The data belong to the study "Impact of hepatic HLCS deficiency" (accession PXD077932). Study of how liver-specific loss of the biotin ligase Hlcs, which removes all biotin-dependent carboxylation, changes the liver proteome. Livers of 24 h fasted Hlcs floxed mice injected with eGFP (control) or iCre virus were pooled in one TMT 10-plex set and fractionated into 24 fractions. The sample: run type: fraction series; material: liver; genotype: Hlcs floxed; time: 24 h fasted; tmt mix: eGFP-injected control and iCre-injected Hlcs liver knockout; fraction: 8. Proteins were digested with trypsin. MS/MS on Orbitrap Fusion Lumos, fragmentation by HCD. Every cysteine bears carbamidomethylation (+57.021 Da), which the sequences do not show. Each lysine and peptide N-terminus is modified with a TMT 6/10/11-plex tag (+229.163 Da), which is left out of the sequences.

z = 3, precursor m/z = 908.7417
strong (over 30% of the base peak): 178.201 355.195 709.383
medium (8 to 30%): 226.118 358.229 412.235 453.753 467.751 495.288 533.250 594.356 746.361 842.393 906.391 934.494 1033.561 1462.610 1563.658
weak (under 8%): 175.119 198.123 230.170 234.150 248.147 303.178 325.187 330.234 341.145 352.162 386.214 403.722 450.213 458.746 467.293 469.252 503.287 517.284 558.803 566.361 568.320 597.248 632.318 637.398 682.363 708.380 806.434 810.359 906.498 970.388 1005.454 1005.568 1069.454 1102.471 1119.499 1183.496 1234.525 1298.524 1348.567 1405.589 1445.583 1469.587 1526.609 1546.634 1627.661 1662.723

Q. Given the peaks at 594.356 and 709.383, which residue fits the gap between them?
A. The residue mass of aspartate (D) is 115.027, which matches the gap of 115.027.

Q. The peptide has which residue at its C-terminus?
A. The residue is arginine (R).

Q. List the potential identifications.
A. QHVDPQVTGGNDNYCNVM[Oxidation]M[Oxidation]QR
Confidence: confident, 99%

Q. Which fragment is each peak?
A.
ion	m/z
y1	175.12
internal-PQ-CO	198.12
internal-PQ	226.12
cleaved tag	230.17
b2^2+	248.15
y2	303.18
internal-PQV	325.19
a1	330.23
internal-DPQ	341.15
internal-HVD	352.16
b4^2+	355.20
b1	358.23
y3-CH4SO	386.21
b5^2+	403.72
y3	450.21
b6-H2O^2+	458.75
a2	467.29
b6^2+	467.75
b2	495.29
b7^2+	517.28
y4-CH4SO	533.25
b8-H2O^2+	558.80
a3	566.36
b3	594.36
y4	597.25
y5-CH4SO	632.32
b4	709.38
y6-CH4SO	746.36
b5	806.43
y6	810.36
y7-CH4SO	906.39
a6	906.50
b6	934.49
y7	970.39
a7	1005.57
b7	1033.56
y8-CH4SO	1069.45
y9-CH4SO	1183.50
y10-CH4SO	1298.52
y12-CH4SO	1469.59
y13-CH4SO	1526.61
y14-CH4SO	1627.66

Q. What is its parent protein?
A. Ribonuclease 4 (Rnase4, Q8C7E4), residues 40 to 60.

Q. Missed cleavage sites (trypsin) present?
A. There are none.